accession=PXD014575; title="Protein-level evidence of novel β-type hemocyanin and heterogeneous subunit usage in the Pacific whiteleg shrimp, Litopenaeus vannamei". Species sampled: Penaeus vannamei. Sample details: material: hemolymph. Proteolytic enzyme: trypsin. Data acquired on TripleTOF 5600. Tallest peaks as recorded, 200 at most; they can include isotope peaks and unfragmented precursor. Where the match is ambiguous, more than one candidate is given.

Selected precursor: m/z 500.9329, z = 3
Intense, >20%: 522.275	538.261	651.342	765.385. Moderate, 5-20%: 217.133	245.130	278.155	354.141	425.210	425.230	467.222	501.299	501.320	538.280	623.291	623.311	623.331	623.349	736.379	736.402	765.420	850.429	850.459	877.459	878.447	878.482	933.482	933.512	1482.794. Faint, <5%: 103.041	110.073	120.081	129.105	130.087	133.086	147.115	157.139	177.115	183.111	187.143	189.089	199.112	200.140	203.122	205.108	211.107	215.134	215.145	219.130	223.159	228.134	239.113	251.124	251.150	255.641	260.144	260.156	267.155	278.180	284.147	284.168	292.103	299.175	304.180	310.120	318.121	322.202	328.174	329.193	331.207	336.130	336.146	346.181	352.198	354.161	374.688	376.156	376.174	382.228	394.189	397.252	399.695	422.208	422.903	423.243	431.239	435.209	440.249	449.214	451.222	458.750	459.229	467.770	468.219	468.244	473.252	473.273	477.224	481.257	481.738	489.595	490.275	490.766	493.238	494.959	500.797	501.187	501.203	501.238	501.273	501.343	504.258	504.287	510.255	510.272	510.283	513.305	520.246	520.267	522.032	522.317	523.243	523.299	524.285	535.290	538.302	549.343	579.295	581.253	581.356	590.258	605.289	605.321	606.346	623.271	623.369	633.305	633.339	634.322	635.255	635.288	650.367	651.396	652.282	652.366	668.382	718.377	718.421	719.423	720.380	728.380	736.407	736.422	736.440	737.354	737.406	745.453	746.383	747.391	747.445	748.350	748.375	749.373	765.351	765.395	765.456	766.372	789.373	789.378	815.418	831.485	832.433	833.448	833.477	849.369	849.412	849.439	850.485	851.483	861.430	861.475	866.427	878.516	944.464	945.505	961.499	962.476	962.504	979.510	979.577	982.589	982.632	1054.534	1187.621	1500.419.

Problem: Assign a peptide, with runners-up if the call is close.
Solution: DTHLAINLTPFMK
Probability: 99%

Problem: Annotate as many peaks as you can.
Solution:
imm. H 110.073
imm. F 120.081
y1-NH3 130.087
y1 147.115
a2 189.089
internal-IN-CO 200.140
internal-PF-CO 217.133
internal-IN 228.134
internal-TH 239.113
internal-PF 245.130
internal-HL 251.150
y2-H2O 260.144
y2 278.155
b3-H2O 336.130
internal-THL 352.198
b3 354.141
b7-NH3²⁺ 374.688
y3 425.230
b4-H2O 449.214
b4 467.222
y8-H2O²⁺ 473.273
b9-H2O²⁺ 481.257
b5-H2O 520.246
y4 522.275
b5 538.261
y5-H2O 605.321
y5 623.331
a6 623.349
b6-H2O 633.339
b6 651.342
y6 736.407
b7-H2O 747.391
b7-NH3 748.375
b7-NH3 isotope 749.373
b7 765.385
y7-H2O 832.433
y7 850.459
b8-NH3 861.430
b8 878.482
y8-H2O 945.505
b9-H2O 961.499
b9-NH3 962.504
b9 979.510

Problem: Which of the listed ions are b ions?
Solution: b3, b4, b5, b6, b7, b8 and b9.

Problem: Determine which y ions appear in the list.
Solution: y1, y2, y3, y4, y5, y6 and y7.

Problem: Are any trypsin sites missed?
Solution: There are none.